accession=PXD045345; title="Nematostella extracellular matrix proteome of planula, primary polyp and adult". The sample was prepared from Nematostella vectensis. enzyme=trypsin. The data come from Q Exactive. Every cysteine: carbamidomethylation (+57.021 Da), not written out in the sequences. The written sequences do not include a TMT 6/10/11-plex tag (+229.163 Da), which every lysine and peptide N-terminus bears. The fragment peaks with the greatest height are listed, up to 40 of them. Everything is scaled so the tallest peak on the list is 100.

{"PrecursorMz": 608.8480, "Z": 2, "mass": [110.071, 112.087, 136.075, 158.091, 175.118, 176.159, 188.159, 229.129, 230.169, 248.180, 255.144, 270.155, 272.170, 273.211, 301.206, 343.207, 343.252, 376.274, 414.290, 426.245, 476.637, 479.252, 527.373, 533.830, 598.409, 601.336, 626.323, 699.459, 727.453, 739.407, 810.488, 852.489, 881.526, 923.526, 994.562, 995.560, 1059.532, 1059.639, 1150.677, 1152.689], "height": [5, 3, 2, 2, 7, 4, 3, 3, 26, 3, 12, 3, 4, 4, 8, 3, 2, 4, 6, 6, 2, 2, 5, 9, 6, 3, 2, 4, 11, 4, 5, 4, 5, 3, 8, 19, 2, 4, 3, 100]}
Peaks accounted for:
- y1, 175.118
- y2, 272.170
- y3, 343.207
- b1, 301.206
- b2, 414.290
- b3, 527.373
- b4, 598.409
- b5, 727.453
- y1-NH3, 158.091
- y2-NH3, 255.144
- y4-CH4SO, 426.245
- y6-CH4SO, 626.323
- y7-CH4SO, 739.407
- y8-CH4SO, 852.489
- b6-CH4SO, 810.488
- b7-CH4SO, 881.526
- a1, 273.211
- a5, 699.459
- imm. R-NH3, 112.087
- whole tag, 230.169
Sequence: ALLAEM(+15.99)APR
How sure: very high
PTMs: oxidation on M6
Formula: C50[13C]4H94N13[15N]O15S
Mass error: -2.8 ppm
Explained intensity: 41%
Bond coverage: 8 of 8
Order not shown by the fragments: none